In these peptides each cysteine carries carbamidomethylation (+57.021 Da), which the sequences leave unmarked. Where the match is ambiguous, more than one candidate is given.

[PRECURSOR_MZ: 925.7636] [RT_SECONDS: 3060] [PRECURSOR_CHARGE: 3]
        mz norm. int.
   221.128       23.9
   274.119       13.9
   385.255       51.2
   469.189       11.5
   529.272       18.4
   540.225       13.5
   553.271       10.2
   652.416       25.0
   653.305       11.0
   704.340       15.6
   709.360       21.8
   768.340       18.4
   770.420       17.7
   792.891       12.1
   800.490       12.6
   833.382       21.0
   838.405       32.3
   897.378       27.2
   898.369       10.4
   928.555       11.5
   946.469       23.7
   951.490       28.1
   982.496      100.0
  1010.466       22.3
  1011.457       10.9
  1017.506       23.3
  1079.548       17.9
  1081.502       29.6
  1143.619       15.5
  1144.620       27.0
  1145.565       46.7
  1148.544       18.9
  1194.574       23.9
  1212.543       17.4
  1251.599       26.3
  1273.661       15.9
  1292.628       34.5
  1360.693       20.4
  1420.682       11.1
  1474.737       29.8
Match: LSGSHAGVEIGADGPSQMALEDLAM[+15.9949]M[+15.9949]R (high)
Modifications: oxidation on M25 and oxidation on M26; Molecular formula: C113H187N33O42S3; Theoretical neutral mass: 2774.2674 Da; Error: +0.6 ppm; Matched intensity: 45%; Cleavages seen: 15 of 26; Protein match: Transketolase (TK) (tktB, Q0RP63); Position in protein: 370-396; Protein's organism: Frankia alni; Precursor neutral mass: 2774.269 Da; Order taken from the database: L1-A6, G7-V8, G11-A12, P15-Q17, M25-R27
Labelled peaks: 838.41 [b9], 1081.50 [y9], 951.49 [b10], 897.38 [y7], 1251.60 [b14], 1194.57 [b13], 946.47 [y8-64], 1017.51 [y9-64], 1010.47 [y8], 709.36 [b8], 833.38 [y7-64], 1148.54 [y10-64], 768.34 [y6], 1079.55 [b12], 1212.54 [y10], 704.34 [y6-64], 540.23 [y4], 469.19 [y3], 653.31 [y5], 553.27 [b6]

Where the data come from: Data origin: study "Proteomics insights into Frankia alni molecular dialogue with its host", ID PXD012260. Material from Frankia alni ACN14a was analysed. Experimental condition: strain: ACN14a. The digestion used trypsin. Spectra from Q Exactive.